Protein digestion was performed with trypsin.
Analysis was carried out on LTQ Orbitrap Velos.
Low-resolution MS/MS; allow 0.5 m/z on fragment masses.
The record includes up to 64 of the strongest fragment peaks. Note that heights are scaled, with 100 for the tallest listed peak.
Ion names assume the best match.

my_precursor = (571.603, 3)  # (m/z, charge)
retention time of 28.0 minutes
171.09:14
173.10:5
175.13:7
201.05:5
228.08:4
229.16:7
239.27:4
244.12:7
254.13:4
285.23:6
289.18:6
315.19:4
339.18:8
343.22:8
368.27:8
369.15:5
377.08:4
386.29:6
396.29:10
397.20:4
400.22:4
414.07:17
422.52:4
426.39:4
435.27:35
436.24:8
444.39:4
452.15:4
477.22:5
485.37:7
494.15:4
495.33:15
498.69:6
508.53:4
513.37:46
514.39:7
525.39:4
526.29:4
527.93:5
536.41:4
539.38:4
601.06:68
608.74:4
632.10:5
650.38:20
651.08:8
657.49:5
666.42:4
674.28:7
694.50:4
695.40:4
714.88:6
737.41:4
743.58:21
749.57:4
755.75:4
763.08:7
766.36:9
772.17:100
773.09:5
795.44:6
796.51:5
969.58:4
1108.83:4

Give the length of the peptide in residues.
It has 17 residues.

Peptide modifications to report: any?
Nope.

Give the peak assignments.
b2 171.09
y1 175.13
b3 228.08
b4 285.23
b5-H2O 396.29
b5 414.07
y3 435.27
y3 iso1 436.24
b6-H2O 495.33
b6 513.37
b6 iso1 514.39
y11^2 601.06
y12^2 650.38
y13^2 714.88
y14^2 743.58
y15^2 772.17

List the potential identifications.
  GLGGEVPGSHQGSDPYR	99%

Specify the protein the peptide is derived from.
Transmembrane protein 205 (JEQ12_016349, A0A836A348), residues 125 to 141.